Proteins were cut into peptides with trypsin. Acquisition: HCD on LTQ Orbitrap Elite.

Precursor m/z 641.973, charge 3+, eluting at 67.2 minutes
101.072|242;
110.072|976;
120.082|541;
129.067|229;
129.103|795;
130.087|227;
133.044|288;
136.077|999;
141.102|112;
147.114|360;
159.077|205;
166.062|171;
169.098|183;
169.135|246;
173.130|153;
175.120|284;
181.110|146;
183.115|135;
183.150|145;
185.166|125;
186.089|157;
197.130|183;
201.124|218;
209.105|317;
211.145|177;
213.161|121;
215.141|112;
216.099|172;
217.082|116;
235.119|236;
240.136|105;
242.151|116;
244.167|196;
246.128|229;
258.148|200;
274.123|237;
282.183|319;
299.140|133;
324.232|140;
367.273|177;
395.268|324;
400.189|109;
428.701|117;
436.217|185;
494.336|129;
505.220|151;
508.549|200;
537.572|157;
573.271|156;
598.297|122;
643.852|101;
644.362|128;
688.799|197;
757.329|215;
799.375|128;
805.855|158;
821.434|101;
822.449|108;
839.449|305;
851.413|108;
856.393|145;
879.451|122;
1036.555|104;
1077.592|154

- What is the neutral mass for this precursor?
  From (m/z − 1.00728) × 3 we get 1922.897 Da.

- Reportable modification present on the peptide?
  None.

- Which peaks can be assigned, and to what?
  175.12 is y1; 436.22 is y4; 573.27 is y5; 799.38 is y7; 400.19 is y7²⁺; 856.39 is y8; 428.70 is y8²⁺; 688.80 is y13²⁺; 757.33 is y14²⁺; 805.86 is y15²⁺; 537.57 is y15³⁺; 201.12 is b2; 183.12 is b2-H2O; 173.13 is a2; 101.07 is imm(Q); 110.07 is imm(H); 136.08 is imm(Y)

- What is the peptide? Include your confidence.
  {"LSLPHGYDGQGPEHSSSR": 0.99}